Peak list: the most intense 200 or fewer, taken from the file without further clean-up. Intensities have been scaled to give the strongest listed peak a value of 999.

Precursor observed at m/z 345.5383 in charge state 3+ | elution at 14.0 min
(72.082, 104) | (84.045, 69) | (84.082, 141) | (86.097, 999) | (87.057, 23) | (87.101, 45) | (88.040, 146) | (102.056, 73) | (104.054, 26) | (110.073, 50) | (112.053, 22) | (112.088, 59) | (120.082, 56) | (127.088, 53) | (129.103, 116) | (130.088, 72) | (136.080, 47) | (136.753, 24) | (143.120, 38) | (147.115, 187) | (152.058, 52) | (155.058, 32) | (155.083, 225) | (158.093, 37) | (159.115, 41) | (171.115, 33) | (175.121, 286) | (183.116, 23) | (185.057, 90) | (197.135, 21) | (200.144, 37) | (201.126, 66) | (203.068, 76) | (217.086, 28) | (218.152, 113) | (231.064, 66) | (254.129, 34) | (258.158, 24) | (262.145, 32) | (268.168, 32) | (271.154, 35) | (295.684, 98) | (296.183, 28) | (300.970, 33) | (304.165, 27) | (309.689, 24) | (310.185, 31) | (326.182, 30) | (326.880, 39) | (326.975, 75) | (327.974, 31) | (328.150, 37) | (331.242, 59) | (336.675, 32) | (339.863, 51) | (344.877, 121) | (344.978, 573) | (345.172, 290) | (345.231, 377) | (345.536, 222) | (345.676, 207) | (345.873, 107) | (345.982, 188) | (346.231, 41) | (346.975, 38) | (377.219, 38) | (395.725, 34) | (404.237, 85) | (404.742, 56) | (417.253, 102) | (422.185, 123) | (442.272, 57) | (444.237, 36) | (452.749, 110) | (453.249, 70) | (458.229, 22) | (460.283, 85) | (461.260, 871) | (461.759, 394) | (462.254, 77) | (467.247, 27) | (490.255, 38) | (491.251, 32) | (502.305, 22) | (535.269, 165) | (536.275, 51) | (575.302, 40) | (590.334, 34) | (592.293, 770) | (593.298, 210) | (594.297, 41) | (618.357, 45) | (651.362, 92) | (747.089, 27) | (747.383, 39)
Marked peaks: 175.121 y1 +R, 304.165 y2 +E, 417.253 y3 +L, 651.362 y5 +PH, 326.182 y5++, 404.237 y6++ +R, 461.260 y7++ +N, 618.357 b5, 158.093 y1-NH3, 395.725 y6-NH3++, 452.749 y7-NH3++, 200.144 a2, 339.863 parent-NH3+++, 345.536 parent+++, 84.045 imm E-H2O, 86.097 imm L/I, 87.057 imm N, 102.056 imm E, 110.073 imm H, 112.088 imm R-NH3, 87.101 imm L/I 13C, 345.873 parent+++ 13C, 404.742 y6++ 13C, 453.249 y7-NH3++ 13C, 461.759 y7++ 13C
Candidate: INRPHLER, 0.99
Mass error: +14.4 ppm; Backbone bonds with an ion: 6 of 7; Protein: 4-trimethylaminobutyraldehyde dehydrogenase (ALDH9A1, P49189); Location: 331-338; Organism: Homo sapiens; Neutral mass: 1033.593 Da; Cleavage: one end was not made by the enzyme; Stretches of unproven order: P4-H5

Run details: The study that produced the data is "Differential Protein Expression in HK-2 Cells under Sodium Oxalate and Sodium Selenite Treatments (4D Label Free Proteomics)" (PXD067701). Material from Homo sapiens was analysed. Sample details: strain: HK-2; material: cells. Cleaved with trypsin. Acquisition: HCD on Q Exactive.